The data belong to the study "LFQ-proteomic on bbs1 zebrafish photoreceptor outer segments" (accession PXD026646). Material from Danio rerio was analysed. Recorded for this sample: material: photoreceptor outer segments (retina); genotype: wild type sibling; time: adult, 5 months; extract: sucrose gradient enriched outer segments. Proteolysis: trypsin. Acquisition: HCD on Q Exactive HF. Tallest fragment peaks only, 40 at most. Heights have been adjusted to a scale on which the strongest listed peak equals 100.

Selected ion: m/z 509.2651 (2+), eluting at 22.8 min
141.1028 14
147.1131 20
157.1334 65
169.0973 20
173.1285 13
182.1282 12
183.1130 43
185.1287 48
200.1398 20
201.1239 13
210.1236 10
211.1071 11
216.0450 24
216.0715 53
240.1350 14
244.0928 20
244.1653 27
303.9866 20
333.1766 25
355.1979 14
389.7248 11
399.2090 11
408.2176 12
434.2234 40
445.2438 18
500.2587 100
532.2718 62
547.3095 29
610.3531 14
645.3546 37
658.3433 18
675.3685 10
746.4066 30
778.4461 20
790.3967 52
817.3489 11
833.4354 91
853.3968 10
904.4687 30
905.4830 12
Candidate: QVDQLTGEK 0.99
Chemical formula: C42H72N12O17
Theoretical neutral mass: 1016.5138 Da
Mass error: +1.8 ppm
Matched intensity: 30%
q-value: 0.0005
Neutral mass: 1016.516 Da
Order taken from the database: Q1-V2, G7-E8
Identified fragments:
| m/z | ion |
|---|---|
| 147.1131 | y1 |
| 200.1398 | a2 |
| 210.1236 | b2-H2O |
| 211.1071 | b2-NH3 |
| 333.1766 | y3 |
| 434.2234 | y4 |
| 500.2587 | parent-H2O^2 |
| 547.3095 | y5 |
| 658.3433 | y6-NH3 |
| 675.3685 | y6 |
| 790.3967 | y7 |